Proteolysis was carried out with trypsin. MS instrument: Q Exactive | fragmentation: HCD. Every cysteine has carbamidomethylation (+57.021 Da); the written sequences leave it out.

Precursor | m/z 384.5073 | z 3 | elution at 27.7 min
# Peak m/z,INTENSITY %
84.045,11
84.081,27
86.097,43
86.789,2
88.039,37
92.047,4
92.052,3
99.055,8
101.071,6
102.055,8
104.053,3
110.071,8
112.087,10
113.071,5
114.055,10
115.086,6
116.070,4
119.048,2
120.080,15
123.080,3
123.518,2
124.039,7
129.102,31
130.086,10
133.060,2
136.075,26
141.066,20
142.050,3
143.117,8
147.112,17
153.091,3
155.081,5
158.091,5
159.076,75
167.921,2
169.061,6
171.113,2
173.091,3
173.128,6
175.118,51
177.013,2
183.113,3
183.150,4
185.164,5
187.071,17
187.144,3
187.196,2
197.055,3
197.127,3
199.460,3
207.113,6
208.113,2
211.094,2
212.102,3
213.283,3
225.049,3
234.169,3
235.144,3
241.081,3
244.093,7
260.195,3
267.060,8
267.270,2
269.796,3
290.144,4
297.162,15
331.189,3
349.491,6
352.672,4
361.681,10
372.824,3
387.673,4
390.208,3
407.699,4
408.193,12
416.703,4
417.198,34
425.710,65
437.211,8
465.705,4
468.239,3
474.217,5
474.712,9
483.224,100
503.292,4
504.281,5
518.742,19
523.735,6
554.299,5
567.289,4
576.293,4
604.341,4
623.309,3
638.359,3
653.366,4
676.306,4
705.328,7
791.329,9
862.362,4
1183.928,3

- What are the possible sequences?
  DADQERFDR (very strong, 99%)

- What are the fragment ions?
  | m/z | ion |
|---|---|
| 483.224 | y7++ |
| 159.076 | a2 |
| 425.710 | y6++ |
| 175.118 | y1 |
| 88.039 | a1 |
| 417.198 | y6-NH3++ |
| 518.742 | y8++ |
| 187.071 | b2 |
| 120.080 | imm(F) |
| 297.162 | y4++ |
| 84.045 | imm(E-H2O) |
| 361.681 | y5++ |
| 112.087 | imm(R-NH3) |
| 474.712 | y7-NH3++ |
| 102.055 | imm(E) |
| 437.211 | y3 |
| 705.328 | y5-NH3 |
| 244.093 | internal-DQ |
| 169.061 | b2-H2O |
| 101.071 | imm(Q) |
| 158.091 | y1-NH3 |
| 474.217 | y7-H2O++ |
| 862.362 | b7 |
| 290.144 | y2 |
| 416.703 | y6-H2O++ |
| 352.672 | y5-H2O++ |

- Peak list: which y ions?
  y1, y2, y3, y4, y5, y6, y7 and y8.

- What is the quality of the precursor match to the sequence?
  Using the theoretical m/z of 384.5074, one obtains an error of -0.2 ppm.